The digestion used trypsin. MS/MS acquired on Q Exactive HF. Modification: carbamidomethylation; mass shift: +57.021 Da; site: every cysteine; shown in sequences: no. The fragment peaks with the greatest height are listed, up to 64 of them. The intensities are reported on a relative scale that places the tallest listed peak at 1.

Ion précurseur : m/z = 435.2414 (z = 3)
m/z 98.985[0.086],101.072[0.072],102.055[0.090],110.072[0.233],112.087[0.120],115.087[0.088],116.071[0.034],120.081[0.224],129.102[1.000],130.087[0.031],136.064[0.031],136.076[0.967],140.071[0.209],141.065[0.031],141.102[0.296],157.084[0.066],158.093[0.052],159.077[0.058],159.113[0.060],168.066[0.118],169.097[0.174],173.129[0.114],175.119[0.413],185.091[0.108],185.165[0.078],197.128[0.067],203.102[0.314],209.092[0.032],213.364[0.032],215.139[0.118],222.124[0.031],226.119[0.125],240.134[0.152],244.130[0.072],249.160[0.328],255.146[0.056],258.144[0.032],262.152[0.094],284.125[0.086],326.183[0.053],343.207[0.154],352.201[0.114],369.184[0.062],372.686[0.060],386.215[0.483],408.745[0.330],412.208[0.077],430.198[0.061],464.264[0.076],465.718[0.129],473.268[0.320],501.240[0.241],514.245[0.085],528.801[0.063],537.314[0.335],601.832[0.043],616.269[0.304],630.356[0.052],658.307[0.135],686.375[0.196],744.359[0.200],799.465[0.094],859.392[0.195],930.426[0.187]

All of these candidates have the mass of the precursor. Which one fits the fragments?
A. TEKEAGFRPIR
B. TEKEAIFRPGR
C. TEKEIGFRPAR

C. Matching the b and y ions to the spectrum gives 5 for A, 5 for B and 7 for C.

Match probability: 99%
What each peak is: 175.119: y1; 343.207: y3; 352.201: y6^2+; 408.745: y7^2+; 473.268: y8^2+; 537.314: y9^2+; 601.832: y10^2+; 158.093: y1-NH3; 326.183: y3-NH3; 686.375: y6-NH3; 799.465: y7-NH3; 464.264: y8-H2O^2+; 528.801: y9-NH3^2+; 203.102: a2; 102.055: imm(E); 112.087: imm(R-NH3); 120.081: imm(F)